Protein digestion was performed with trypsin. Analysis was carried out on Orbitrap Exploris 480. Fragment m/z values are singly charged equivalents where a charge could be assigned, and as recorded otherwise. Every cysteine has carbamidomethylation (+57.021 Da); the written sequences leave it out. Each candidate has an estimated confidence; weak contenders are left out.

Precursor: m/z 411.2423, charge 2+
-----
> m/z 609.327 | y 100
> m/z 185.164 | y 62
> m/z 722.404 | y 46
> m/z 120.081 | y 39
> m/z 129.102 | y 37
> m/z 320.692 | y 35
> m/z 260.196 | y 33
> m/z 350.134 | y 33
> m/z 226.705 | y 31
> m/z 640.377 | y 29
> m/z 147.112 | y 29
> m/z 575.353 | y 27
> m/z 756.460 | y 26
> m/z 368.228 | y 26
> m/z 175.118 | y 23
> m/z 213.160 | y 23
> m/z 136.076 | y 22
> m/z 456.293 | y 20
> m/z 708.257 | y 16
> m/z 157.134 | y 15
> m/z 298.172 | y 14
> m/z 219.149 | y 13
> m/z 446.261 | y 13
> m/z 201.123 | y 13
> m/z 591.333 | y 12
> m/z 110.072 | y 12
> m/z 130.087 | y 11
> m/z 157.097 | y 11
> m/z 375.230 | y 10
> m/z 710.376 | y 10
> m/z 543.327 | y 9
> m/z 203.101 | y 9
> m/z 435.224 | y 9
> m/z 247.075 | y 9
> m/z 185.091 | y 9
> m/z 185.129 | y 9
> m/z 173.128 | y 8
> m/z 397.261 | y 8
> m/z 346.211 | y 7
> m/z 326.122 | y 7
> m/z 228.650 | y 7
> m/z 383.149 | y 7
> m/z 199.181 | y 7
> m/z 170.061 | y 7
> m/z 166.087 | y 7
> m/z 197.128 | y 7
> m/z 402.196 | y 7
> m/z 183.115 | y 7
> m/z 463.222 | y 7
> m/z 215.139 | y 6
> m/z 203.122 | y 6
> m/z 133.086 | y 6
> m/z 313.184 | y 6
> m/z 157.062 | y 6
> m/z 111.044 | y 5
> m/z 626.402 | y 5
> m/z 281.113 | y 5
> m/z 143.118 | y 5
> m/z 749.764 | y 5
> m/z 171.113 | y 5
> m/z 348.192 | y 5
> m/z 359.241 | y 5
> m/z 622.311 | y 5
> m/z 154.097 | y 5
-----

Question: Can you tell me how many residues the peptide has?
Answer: A total of 7 residues.

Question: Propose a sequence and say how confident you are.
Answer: VLYADIK
Conf.: confident, 99%

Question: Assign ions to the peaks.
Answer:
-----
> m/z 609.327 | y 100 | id y5
> m/z 185.164 | y 62 | id a2
> m/z 722.404 | y 46 | id y6
> m/z 120.081 | y 39 | id unknown
> m/z 129.102 | y 37 | id y1-H2O
> m/z 320.692 | y 35 | id unknown
> m/z 260.196 | y 33 | id y2
> m/z 350.134 | y 33 | id YAD internal
> m/z 226.705 | y 31 | id unknown
> m/z 640.377 | y 29 | id unknown
> m/z 147.112 | y 29 | id y1
> m/z 575.353 | y 27 | id unknown
> m/z 756.460 | y 26 | id unknown
> m/z 368.228 | y 26 | id unknown
> m/z 175.118 | y 23 | id unknown
> m/z 213.160 | y 23 | id b2
> m/z 136.076 | y 22 | id imm(Y)
> m/z 456.293 | y 20 | id unknown
> m/z 708.257 | y 16 | id unknown
> m/z 157.134 | y 15 | id unknown
> m/z 298.172 | y 14 | id unknown
> m/z 219.149 | y 13 | id unknown
> m/z 446.261 | y 13 | id y4
> m/z 201.123 | y 13 | id unknown
> m/z 591.333 | y 12 | id unknown
> m/z 110.072 | y 12 | id unknown
> m/z 130.087 | y 11 | id y1-NH3
> m/z 157.097 | y 11 | id unknown
> m/z 375.230 | y 10 | id unknown
> m/z 710.376 | y 10 | id unknown
> m/z 543.327 | y 9 | id unknown
> m/z 203.101 | y 9 | id unknown
> m/z 435.224 | y 9 | id unknown
> m/z 247.075 | y 9 | id unknown
> m/z 185.091 | y 9 | id unknown
> m/z 185.129 | y 9 | id unknown
> m/z 173.128 | y 8 | id unknown
> m/z 397.261 | y 8 | id unknown
> m/z 346.211 | y 7 | id unknown
> m/z 326.122 | y 7 | id unknown
> m/z 228.650 | y 7 | id unknown
> m/z 383.149 | y 7 | id unknown
> m/z 199.181 | y 7 | id unknown
> m/z 170.061 | y 7 | id unknown
> m/z 166.087 | y 7 | id unknown
> m/z 197.128 | y 7 | id unknown
> m/z 402.196 | y 7 | id unknown
> m/z 183.115 | y 7 | id unknown
> m/z 463.222 | y 7 | id LYAD internal
> m/z 215.139 | y 6 | id unknown
> m/z 203.122 | y 6 | id unknown
> m/z 133.086 | y 6 | id unknown
> m/z 313.184 | y 6 | id unknown
> m/z 157.062 | y 6 | id unknown
> m/z 111.044 | y 5 | id unknown
> m/z 626.402 | y 5 | id unknown
> m/z 281.113 | y 5 | id unknown
> m/z 143.118 | y 5 | id unknown
> m/z 749.764 | y 5 | id unknown
> m/z 171.113 | y 5 | id unknown
> m/z 348.192 | y 5 | id LYA internal
> m/z 359.241 | y 5 | id unknown
> m/z 622.311 | y 5 | id unknown
> m/z 154.097 | y 5 | id unknown
-----